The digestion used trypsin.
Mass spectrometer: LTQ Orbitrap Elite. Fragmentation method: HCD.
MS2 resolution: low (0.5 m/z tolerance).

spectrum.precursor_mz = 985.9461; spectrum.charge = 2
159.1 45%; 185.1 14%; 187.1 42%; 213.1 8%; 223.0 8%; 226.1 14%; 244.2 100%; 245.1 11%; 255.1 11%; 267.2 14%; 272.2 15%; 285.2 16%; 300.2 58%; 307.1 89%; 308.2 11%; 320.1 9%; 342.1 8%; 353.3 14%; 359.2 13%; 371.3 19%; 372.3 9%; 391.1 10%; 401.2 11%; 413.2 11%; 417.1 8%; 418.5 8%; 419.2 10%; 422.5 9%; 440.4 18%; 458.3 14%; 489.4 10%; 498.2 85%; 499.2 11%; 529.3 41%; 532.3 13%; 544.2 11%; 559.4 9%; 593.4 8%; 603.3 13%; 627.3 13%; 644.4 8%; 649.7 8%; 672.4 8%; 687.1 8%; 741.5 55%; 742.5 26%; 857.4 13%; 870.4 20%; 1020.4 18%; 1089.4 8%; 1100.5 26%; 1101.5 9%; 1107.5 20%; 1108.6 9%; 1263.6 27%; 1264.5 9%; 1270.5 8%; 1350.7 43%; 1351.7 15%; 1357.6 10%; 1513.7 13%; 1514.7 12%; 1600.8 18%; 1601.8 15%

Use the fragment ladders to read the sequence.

A neutral mass of 1969.878 Da follows from the precursor at m/z 985.9461 with charge 2+.

Series: y; read from: C-terminus; start: water plus a proton (19.018):
y2 244.2: +225.2 = a gap that may be K/Q + P (this step gives no order)
y3 359.2: +115.0 = D
y5 529.3: +170.1 = a gap that may be A + V, or G + L/I (this step gives no order)
y6 644.4: +115.1 = D
y7 741.5: +97.1 = P
y8 870.4: +128.9 = E
y10 1100.5: +230.1 = a gap that may be D + D, or E + T, or M + V (this step gives no order)
y11 1263.6: +163.1 = Y
y12 1350.7: +87.1 = S
y13 1513.7: +163.0 = Y
y14 1600.8: +87.1 = S
Beyond the last y ion, up to the whole peptide (MH+): 370.1 = an unassigned stretch

b ions: N-terminus first, starting mass one proton (1.007):
b? 187.1: +186.1 = a gap that may be W, or A + D, or E + G, or S + V (this step gives no order)
b? 300.2: +113.1 = L/I
b? 371.3: +71.1 = A
b? 458.3: +87.0 = S

Reading, N- to C-terminus: <gap 186.1>LASYSY<gap 230.1>EPD<gap 170.1>D<gap 225.2> (unresolved stretches are given as masses). L is written for L/I.

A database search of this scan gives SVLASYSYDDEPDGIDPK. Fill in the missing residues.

Gap 186.1 -> SV (186.100)
Gap 230.1 -> DD (230.054)
Gap 170.1 -> GI (170.106)
Gap 225.2 -> PK (225.148)
Calculated mass 1969.879 Da; observed 1969.878 Da.

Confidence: 99%
Interpreted peaks: a2 (159.1) | b2 (187.1) | y2-H2O (226.1) | y2 (244.2) | a3 (272.2) | b3 (300.2) | y3-NH3 (342.1) | b4-H2O (353.3) | y3 (359.2) | b4 (371.3) | b5-H2O (440.4) | b5 (458.3) | y5 (529.3) | a6 (593.4) | b6-H2O (603.3) | y6-NH3 (627.3) | y6 (644.4) | y7 (741.5) | y7 13C (742.5) | y8 (870.4) | y10 (1100.5) | y11 (1263.6) | y11 13C (1264.5) | y12 (1350.7) | y12 13C (1351.7) | y13 (1513.7) | y13 13C (1514.7) | y14 (1600.8) | y14 13C (1601.8)